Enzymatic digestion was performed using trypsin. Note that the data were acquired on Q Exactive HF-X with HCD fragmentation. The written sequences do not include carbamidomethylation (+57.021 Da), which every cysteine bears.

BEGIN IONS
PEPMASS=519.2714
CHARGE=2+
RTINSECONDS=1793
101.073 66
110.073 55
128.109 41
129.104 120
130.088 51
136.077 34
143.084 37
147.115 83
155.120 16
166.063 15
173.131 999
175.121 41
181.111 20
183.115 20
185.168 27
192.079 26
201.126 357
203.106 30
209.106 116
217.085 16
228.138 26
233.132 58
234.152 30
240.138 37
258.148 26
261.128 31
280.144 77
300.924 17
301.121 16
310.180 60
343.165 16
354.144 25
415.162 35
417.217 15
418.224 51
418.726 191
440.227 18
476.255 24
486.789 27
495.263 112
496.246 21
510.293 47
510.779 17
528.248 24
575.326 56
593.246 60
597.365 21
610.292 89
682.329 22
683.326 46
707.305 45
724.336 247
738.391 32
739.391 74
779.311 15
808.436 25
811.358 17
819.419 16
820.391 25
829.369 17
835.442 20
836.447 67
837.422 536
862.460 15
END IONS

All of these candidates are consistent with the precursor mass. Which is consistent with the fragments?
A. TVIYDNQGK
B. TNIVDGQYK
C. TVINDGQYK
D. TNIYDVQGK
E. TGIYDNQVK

Choice C, TVINDGQYK. The counts of b and y ions that match are 4 for A, 4 for B, 7 for C, 1 for D and 2 for E.

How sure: 90%
Matched peaks: a2 at 173.131, y7 at 837.422, b2 at 201.126, y6 at 724.336, y1-H2O at 129.104, y4 at 495.263, y5 at 610.292, y1 at 147.115, immonium Q at 101.073, y2 at 310.180, y1-NH3 at 130.088, y6-NH3 at 707.305, internal NDGQ at 415.162, immonium Y at 136.077, internal IN at 228.138, y7-NH3 at 820.391, b2-H2O at 183.115, y7-H2O at 819.419, internal DGQ at 301.121, internal IND at 343.165
Probable second peptide in the scan: ISPYVNNTK (2+, m/z 518.28): y4 at 476.255, y5 at 575.326, y6 at 738.391, y7 at 835.442